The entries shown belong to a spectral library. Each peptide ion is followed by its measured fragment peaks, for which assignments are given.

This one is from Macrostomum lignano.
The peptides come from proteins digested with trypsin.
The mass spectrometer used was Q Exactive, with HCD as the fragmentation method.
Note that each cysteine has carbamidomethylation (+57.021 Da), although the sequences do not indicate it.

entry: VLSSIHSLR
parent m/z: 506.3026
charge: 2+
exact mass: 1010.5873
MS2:
101.071=12 | 110.072=77 [immonium H] | 115.087=10 | 116.071=32 | 120.081=59 |
127.087=10 | 129.066=10 | 129.102=100 | 133.043=10 | 136.076=31 |
147.112=18 | 155.118=12 | 158.092=9 [y1-NH3] | 159.076=13 | 169.097=10 |
173.128=19 | 175.119=71 [y1] | 183.149=10 | 185.165=61 [a2] | 187.108=9 |
201.123=13 | 209.103=16 | 211.130=25 | 211.143=69 | 213.159=16 [b2] |
219.114=17 | 234.144=9 | 256.650=17 [y4++] | 270.144=10 | 271.176=14 [y2-NH3] |
288.201=9 [y2] | 294.182=25 | 375.236=10 [y3] | 400.225=11 [y7++] | 489.282=9 |
492.255=12 | 512.292=21 [y4] | 591.323=17 | 799.440=52 [y7] | 810.446=9
Match confidence: 0.99